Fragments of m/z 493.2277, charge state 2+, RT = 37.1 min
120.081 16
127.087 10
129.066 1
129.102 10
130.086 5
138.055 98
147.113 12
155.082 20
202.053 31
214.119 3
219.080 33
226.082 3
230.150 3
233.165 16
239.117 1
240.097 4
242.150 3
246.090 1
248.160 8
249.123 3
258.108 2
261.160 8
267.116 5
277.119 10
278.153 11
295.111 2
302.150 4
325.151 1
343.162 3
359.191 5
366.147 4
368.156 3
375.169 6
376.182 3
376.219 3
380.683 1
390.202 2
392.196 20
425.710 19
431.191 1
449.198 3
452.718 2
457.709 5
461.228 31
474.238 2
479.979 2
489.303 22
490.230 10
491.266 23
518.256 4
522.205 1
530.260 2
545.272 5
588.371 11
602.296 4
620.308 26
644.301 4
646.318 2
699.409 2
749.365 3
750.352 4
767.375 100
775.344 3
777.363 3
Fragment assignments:
y1 +K	147.113
y2 +M	278.153
y3 +N	392.196
y4 +V	491.266
y5 +E	620.308
y6 +F	767.375
y7^2+ +M[Oxidation]	457.709
b2 +AM[Oxidation]	219.080
b3 +F	366.147
y1-18	129.102
y1-17	130.086
y3-17	375.169
y4-17	474.238
y5-18	602.296
y6-18	749.365
y6-17	750.352
y7-64^2+	425.710
y7-17^2+	449.198
b2-64	155.082
b3-64	302.150
b4-64	431.191
b5-64	530.260
b6-64	644.301
b7-64	775.344
p-64^2+	461.228
VN internal	214.119
NM internal	246.090
FE-28 internal	249.123
M[Oxidation]F-28 internal	267.116
FE internal	277.119
M[Oxidation]F internal	295.111
EVN-18 internal	325.151
EVN internal	343.162
FEVN internal	490.230
imm F	120.081
Potential peptides:
- AM[Oxidation]FEVNMK [99%]
Mods: oxidation on M2; Formula: C42H68N10O13S2; Error: -0.0 ppm; Matched intensity: 61%; Cleavages seen: 7 of 7; Taxon: Homo sapiens; Observed mass: 984.441 Da

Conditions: The biological material was derived from Homo sapiens. Digestion: trypsin. Peptide fragmentation: HCD.